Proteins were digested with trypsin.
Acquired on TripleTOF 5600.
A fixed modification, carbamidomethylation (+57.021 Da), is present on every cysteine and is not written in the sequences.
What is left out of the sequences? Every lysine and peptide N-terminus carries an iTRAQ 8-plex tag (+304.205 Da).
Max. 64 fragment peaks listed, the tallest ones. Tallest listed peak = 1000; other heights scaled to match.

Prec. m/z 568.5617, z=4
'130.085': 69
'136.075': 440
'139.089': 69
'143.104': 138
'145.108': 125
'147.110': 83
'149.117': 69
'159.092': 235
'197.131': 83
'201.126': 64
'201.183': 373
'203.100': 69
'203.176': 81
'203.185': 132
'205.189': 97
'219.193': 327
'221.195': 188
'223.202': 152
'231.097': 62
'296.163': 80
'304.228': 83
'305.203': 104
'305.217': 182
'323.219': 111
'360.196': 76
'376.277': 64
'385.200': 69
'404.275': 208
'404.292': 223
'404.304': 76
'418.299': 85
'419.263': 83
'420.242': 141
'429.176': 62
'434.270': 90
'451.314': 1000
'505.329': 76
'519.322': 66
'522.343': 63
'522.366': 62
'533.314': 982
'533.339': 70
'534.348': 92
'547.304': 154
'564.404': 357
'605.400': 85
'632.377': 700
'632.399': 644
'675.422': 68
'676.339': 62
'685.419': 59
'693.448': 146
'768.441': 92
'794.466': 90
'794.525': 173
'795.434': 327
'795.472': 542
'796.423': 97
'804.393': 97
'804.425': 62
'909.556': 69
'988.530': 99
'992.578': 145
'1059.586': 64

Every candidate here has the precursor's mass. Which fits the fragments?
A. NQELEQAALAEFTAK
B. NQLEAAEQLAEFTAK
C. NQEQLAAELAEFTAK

It's C: NQEQLAAELAEFTAK.

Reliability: 98%
Peak assignments: whole tag 305.217 | b1+ 419.263 | y1+ 451.314 | y2-NH3+ 505.329 | a2+ 519.322 | y2+ 522.366 | y7-H2O++ 533.314 | b2+ 547.304 | y3-H2O+ 605.400 | b4+ 804.425 | b6+ 988.530 | b7+ 1059.586